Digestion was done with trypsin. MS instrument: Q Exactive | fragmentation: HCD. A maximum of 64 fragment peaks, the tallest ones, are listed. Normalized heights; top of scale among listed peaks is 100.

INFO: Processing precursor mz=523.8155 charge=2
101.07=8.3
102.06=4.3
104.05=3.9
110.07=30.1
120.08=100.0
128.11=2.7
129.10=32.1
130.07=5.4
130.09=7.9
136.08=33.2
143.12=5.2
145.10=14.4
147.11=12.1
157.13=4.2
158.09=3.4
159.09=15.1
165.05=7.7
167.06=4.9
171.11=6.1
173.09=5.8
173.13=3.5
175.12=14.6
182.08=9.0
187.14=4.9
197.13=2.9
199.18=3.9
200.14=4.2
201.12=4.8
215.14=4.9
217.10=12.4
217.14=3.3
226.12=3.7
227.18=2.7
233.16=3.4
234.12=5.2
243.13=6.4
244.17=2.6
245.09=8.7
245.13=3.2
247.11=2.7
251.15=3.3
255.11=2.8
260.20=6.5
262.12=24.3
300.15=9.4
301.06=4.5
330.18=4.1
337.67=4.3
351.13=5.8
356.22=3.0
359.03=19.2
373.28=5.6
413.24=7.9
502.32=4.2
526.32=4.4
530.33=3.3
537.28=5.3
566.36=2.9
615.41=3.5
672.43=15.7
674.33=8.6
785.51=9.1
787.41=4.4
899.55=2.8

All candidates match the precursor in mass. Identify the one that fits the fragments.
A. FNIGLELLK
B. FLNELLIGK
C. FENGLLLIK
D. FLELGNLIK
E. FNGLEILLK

Answer: A
b and y ions matched: 9 for A, 3 for B, 4 for C, 5 for D and 7 for E.

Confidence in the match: 0.99
Annotated peaks:
- immonium E, 102.06
- immonium F, 120.08
- y1-H2O, 129.10
- y1-NH3, 130.09
- y1, 147.11
- a2, 234.12
- b2-NH3, 245.09
- y2, 260.20
- b2, 262.12
- int(GLE), 300.15
- int(LEL), 356.22
- y3, 373.28
- int(IGLE), 413.24
- y4, 502.32
- y5, 615.41
- y6, 672.43
- y7, 785.51
- y8, 899.55